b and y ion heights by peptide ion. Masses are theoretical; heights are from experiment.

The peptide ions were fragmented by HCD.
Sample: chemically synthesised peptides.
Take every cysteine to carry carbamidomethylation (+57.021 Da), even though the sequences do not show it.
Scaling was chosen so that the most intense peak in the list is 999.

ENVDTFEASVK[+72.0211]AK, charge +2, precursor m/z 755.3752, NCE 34
147.113 200 y1
218.150 268 y2
244.093 999 b2
343.161 116 b3
418.266 722 y3
458.188 48 b4
517.334 234 y4
559.236 28 b5
604.366 440 y5
675.404 621 y6
804.446 779 y7
951.515 591 y8
1052.562 405 y9
1167.589 651 y10
1266.658 194 y11

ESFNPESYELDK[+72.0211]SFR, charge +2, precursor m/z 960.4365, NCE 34
175.119 200 y1
217.082 87 b2
322.187 47 y2
364.150 30 b3
409.219 146 y3
478.193 26 b4
609.336 463 y4
721.844 95 y11++
724.362 236 y5
837.446 328 y6
966.489 349 y7
1129.552 323 y8
1216.584 632 y9
1345.627 180 y10
1442.680 999 y11
1556.723 75 y12

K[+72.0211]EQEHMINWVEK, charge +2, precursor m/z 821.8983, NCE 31
147.113 999 y1
276.155 961 y2
330.166 401 b2
375.224 543 y3
428.187 54 b6++
458.225 353 b3
484.729 88 b7++
528.768 33 y8++
541.750 330 b8++
561.303 251 y4
587.267 163 b4
593.290 26 y9++
634.790 139 b9++
657.319 97 y10++
675.346 435 y5
684.324 31 b10++
721.840 139 y11++
724.326 309 b5
748.846 5 b11++
788.430 204 y6
855.367 522 b6
919.471 443 y7
968.451 407 b7
1056.530 354 y8
1082.494 770 b8
1185.572 152 y9
1268.573 426 b9
1313.631 213 y10
1367.641 207 b10
1442.673 30 y11
1496.684 220 b11

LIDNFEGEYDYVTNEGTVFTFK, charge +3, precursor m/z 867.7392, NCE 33
147.113 999 y1
227.175 203 b2
294.181 450 y2
342.202 131 b3
395.229 508 y3
456.245 155 b4
542.297 457 y4
641.366 176 y5
799.435 502 y7
1042.520 223 y9
1130.508 130 y19++
1143.568 417 y10
1196.511 243 b10

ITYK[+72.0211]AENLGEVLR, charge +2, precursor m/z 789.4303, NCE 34
175.119 235 y1
215.139 145 b2
288.203 86 y2
378.202 34 b3
387.271 44 y3
516.314 22 y4
573.336 183 y5
686.420 90 y6
800.462 250 y7
929.505 414 y8
1000.542 999 y9
1200.658 399 y10
1363.722 213 y11
1464.769 38 y12